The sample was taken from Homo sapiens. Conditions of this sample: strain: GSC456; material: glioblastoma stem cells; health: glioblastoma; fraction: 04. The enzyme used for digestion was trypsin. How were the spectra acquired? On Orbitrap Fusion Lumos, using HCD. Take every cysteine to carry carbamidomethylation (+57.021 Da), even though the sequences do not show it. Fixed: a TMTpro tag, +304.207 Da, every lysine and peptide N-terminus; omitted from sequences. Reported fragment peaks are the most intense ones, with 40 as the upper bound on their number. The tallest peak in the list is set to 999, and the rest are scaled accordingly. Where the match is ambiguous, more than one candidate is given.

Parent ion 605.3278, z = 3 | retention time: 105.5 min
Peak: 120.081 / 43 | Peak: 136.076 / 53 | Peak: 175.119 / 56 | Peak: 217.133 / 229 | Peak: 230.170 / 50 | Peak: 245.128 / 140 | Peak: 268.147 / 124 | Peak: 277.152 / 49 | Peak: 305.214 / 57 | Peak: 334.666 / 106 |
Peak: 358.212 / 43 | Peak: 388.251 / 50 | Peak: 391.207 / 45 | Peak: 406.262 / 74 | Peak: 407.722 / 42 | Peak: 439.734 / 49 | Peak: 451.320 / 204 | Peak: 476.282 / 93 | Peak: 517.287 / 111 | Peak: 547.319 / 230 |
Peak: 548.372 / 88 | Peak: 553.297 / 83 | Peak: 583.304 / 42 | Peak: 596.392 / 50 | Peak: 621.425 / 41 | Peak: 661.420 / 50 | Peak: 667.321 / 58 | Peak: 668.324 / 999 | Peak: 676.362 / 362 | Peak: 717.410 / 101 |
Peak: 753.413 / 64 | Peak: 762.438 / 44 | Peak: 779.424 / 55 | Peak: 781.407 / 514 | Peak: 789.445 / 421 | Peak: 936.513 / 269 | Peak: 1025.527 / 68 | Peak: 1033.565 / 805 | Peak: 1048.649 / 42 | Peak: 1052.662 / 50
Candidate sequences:
* TM(ox)DLPFLEASTLR	99%
Elemental formula: C74[13C]7H133N17[15N]2O25S | Error: -0.0 ppm | Matched intensity: 79% | Backbone bonds with an ion: 10 of 12 | Species: Homo sapiens | Order not fixed by the main ion series: S10-L12
Marked peaks: 120.081: immonium F; 175.119: y1; 217.133: int PF-CO; 245.128: int PF; 305.214: whole tag; 358.212: int LPF; 406.262: b1; 476.282: y4; 517.287: y9²⁺; 547.319: y5; 553.297: b2; 668.324: b3; 676.362: y6; 717.410: b4-CH4SO; 753.413: a4; 781.407: b4; 789.445: y7; 936.513: y8; 1025.527: b6; 1033.565: y9